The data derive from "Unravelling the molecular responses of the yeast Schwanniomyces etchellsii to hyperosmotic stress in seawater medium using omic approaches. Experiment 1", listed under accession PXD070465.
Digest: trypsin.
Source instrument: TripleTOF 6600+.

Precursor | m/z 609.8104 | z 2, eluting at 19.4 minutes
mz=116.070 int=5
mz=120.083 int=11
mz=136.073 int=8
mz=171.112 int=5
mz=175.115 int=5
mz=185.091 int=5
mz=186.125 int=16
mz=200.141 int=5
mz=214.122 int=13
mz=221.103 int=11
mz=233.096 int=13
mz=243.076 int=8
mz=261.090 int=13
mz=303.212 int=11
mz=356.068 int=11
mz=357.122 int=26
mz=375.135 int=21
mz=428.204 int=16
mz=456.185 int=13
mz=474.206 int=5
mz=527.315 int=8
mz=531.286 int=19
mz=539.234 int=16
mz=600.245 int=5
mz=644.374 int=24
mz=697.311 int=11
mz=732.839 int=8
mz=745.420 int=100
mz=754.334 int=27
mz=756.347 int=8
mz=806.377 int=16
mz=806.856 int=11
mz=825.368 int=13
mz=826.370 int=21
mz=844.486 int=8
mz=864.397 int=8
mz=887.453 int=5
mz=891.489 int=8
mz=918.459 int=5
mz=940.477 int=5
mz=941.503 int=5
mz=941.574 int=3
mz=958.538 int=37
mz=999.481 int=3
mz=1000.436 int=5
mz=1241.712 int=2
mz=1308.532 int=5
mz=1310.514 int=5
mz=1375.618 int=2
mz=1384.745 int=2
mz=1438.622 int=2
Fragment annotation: 531.286 [y4] | 644.374 [y5] | 745.420 [y6] | 844.486 [y7] | 958.538 [y8] | 261.090 [b2] | 375.135 [b3] | 474.206 [b4] | 941.503 [y8-NH3] | 243.076 [b2-H2O] | 357.122 [b3-H2O] | 456.185 [b4-H2O] | 233.096 [a2]
Peptide matches:
- EMNVTINIER (99%)
Error: -1.0 ppm; Intensity explained: 47%; Observed mass: 1217.606 Da